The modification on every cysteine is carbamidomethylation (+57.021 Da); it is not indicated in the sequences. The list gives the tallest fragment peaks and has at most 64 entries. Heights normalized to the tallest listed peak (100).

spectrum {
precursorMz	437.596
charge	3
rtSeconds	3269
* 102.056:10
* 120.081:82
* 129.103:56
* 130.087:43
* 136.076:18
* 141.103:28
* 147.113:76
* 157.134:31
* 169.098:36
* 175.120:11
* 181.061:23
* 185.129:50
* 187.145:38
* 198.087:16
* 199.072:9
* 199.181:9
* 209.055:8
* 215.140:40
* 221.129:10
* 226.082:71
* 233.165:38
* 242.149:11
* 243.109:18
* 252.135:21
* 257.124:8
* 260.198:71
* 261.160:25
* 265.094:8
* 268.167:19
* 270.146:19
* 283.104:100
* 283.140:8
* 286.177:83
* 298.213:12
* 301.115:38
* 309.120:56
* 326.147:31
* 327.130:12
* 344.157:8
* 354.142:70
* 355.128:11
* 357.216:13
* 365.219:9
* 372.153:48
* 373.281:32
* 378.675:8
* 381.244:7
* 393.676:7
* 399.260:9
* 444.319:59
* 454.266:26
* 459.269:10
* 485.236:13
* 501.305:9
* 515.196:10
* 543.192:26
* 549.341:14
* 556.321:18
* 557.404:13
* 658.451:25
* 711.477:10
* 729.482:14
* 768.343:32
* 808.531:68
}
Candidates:
#1 ENGAIPATIAIIK - firm, 99%
Modifications: none | Molecular formula: C59H103N15O18 | Intensity explained: 71% | Source protein: Pseudouridine-5'-phosphate glycosidase (yeiN, A0A0B7GQT0)
Fragment ions:
102.056  a1
129.103  y1-18
130.087  y1-17
141.103  int. PA-28
147.113  y1
157.134  int. AI-28
169.098  int. PA
185.129  int. AI
187.145  y3^2
215.140  int. TI
226.082  b2-18
242.149  int. GAI
243.109  int. NGA
252.135  int. PAT-18
260.198  y2
268.167  int. ATI-18
270.146  int. PAT
283.104  b3-18
286.177  int. ATI
298.213  int. IAI
301.115  b3
344.157  a4
354.142  b4-18
355.128  b4-17
357.216  int. ATIA
372.153  b4
373.281  y3
399.260  int. TIAI
444.319  y4
454.266  int. PATIA
485.236  b5
557.404  y5
658.451  y6
711.477  y7-18
729.482  y7
808.531  y8-18

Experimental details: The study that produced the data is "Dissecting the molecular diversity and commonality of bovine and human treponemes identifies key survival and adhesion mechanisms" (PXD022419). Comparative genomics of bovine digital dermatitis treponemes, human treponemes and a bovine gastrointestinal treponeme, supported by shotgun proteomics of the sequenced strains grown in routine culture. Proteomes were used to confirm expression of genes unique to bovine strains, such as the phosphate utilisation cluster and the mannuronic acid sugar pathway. Sample details: material: cell pellet. The peptides result from digestion with trypsin. MS used: Q Exactive.